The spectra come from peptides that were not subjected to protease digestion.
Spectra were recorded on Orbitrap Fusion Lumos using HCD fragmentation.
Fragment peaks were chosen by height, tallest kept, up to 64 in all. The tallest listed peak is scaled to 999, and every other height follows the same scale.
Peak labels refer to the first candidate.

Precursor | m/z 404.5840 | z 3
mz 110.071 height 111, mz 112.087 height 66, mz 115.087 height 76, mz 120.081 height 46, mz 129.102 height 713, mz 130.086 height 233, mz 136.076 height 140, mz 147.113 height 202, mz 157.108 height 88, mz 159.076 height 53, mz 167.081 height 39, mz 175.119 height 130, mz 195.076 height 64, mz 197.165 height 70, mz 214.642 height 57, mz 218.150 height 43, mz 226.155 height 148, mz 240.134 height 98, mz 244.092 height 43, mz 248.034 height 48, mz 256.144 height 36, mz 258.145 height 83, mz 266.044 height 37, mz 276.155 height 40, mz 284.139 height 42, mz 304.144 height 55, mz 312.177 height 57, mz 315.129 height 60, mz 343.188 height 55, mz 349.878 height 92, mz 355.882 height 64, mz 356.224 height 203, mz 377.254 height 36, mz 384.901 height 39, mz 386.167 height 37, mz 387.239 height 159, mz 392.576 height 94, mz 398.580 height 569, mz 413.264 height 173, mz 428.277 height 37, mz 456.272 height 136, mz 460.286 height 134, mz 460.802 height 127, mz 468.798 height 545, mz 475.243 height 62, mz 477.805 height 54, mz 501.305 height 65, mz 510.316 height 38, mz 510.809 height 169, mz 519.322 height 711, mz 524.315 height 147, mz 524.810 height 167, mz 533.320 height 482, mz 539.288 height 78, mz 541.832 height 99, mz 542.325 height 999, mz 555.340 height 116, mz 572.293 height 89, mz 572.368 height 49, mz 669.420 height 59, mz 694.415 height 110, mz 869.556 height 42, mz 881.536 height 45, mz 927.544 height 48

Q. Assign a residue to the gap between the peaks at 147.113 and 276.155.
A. The interval measures 129.042 and matches glutamate (E), residue mass 129.043.

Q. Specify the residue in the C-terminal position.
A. That is lysine (K).

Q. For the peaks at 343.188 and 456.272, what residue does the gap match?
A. The separation is 113.084, consistent with leucine or isoleucine (L/I) at residue mass 113.084.

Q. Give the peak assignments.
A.
112.087 → imm R-NH3
129.102 → y1-H2O+
130.086 → y1-NH3+
147.113 → y1+
226.155 → internal PK
258.145 → y2-H2O+
276.155 → y2+
343.188 → b2+
356.224 → b5++
398.580 → parent-H2O+++
428.277 → a3+
456.272 → b3+
460.286 → b7-NH3++
468.798 → b7++
501.305 → y4+
519.322 → y8-H2O++
524.315 → b8-H2O++
524.810 → b8-NH3++
533.320 → b8++
555.340 → b4+
694.415 → b5-NH3+
869.556 → y7+

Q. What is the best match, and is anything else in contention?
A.
  RWLVRPKEK: 99%